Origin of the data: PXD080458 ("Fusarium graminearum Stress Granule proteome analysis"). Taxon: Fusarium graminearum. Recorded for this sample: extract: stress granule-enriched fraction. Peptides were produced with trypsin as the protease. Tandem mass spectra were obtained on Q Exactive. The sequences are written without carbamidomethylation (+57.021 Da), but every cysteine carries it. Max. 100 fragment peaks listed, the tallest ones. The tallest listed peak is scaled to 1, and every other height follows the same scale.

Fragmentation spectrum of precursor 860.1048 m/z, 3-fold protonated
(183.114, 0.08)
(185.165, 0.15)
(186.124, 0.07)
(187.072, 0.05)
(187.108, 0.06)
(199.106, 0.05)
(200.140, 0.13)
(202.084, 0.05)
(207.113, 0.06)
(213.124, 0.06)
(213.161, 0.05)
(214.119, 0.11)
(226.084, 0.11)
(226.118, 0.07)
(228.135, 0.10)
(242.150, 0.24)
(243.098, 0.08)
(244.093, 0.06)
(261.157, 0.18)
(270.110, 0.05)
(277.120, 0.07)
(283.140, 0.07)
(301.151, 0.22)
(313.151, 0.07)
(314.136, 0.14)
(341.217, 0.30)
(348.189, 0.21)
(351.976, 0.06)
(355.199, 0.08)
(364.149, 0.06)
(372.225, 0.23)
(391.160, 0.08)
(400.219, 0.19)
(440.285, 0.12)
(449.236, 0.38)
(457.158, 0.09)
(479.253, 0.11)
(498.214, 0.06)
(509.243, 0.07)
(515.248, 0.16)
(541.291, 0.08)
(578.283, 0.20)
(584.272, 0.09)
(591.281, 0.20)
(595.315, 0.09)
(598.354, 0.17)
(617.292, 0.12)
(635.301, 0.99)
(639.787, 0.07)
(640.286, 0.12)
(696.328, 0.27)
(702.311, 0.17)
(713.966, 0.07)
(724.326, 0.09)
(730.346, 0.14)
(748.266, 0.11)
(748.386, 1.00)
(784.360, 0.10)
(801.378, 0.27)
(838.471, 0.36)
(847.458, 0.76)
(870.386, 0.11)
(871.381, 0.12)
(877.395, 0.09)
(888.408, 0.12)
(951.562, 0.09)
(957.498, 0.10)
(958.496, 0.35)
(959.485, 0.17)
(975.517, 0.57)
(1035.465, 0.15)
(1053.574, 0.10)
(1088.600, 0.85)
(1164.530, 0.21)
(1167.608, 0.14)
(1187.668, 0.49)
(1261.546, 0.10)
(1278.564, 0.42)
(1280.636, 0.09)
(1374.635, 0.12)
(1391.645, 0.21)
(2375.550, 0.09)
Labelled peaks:
261.157  y_2 +NK
348.189  y_3 +S
449.236  y_4 +T
578.283  y_5 +E
635.301  y_6 +G
748.386  y_7 +I
847.458  y_8 +V
975.517  y_9 +Q
1088.600  y_10 +I
1187.668  y_11 +V
187.108  b_2 +VS
301.151  b_3 +N
400.219  b_4 +V
515.248  b_5 +D
730.346  b_7 +SQ
801.378  b_8 +A
888.408  b_9 +S
1035.465  b_10 +F
1164.530  b_11 +E
1278.564  b_12 +N
1391.645  b_13 +I
617.292  y_6-H2O
957.498  y_9-H2O
958.496  y_9-NH3
479.253  y_9-H2O 2+
283.140  b_3-H2O
584.272  b_6-H2O
871.381  b_9-NH3
1261.546  b_12-NH3
1374.635  b_13-NH3
372.225  a_4
185.165  int IV-CO
186.124  int NV-CO
187.072  int GE
200.140  int NI-CO
202.084  int SN
213.161  int IV
214.119  int NV
226.084  int EN-H2O
228.135  int NI
242.150  int IQ
244.093  int EN
277.120  int FE
341.217  int VIQ
364.149  int SFE
391.160  int FEN
440.285  int NIVI
First choice: VSNVDSQASFENIVIQVIGETSNK
P(correct): 99%
Precursor mass error: +0.1 ppm
Share of listed intensity explained: 74%
Backbone bonds with an ion: 20 of 23
Protein: NTF2 domain-containing protein (FUG_LOCUS103908, A0A4E9DQS3)
Residues: 93-116
Organism: Gibberella zeae
Measured neutral mass: 2577.293 Da
Residues whose order the peaks leave open: V1-S2, S6-Q7, N23-K24